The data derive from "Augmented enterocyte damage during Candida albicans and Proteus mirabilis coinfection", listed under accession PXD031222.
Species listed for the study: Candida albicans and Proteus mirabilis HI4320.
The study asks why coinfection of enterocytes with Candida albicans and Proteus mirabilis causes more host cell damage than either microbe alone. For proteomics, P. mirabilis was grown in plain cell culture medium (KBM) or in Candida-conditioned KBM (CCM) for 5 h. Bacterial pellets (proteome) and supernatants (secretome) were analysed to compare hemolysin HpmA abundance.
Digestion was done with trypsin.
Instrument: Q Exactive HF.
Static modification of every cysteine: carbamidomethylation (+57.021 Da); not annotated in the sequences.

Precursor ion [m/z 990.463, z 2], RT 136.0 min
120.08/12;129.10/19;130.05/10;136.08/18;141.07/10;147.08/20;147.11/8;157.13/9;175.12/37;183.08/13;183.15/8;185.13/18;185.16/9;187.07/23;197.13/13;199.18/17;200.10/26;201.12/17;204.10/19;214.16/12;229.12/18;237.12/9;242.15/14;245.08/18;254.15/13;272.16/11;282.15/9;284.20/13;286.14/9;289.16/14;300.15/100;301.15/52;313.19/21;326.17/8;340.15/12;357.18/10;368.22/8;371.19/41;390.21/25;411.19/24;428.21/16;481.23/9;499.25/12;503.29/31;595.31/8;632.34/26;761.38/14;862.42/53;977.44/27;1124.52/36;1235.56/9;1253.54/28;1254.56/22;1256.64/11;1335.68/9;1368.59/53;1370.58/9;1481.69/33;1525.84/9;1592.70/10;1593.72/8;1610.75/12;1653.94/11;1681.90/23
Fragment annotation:
| m/z | ion |
|---|---|
| 120.08 | Imm-F |
| 157.13 | internal-LA-28 |
| 175.12 | y1 |
| 185.13 | internal-LA |
| 187.07 | b2 |
| 200.10 | internal-AQ |
| 201.12 | internal-DL-28 |
| 214.16 | internal-QL-28 |
| 229.12 | internal-DL |
| 242.15 | internal-QL |
| 245.08 | internal-DE |
| 272.16 | a3 |
| 282.15 | b3-18 |
| 289.16 | y2 |
| 300.15 | b3 |
| 313.19 | internal-LAQ |
| 357.18 | internal-QLD |
| 371.19 | b4 |
| 390.21 | y3 |
| 428.21 | internal-DLAQ |
| 481.23 | b5-18 |
| 499.25 | b5 |
| 503.29 | y4 |
| 595.31 | b6-17 |
| 632.34 | y5 |
| 761.38 | y6 |
| 862.42 | y7 |
| 977.44 | y8 |
| 1124.52 | y9 |
| 1235.56 | y10-18 |
| 1368.59 | y11 |
| 1481.69 | y12 |
| 1592.70 | y13-17 |
Rank 1: ADLAQLDEFDTEELTNR, probability 99%
Modifications: none; Theoretical neutral mass: 1978.9120 Da; Intensity explained: 63%; Protein: Acetyl-coenzyme A carboxylase carboxyl transferase subunit alpha (accA_1, A0A1Z1SSQ4); Order not shown by the fragments: A1-D2, D7-E8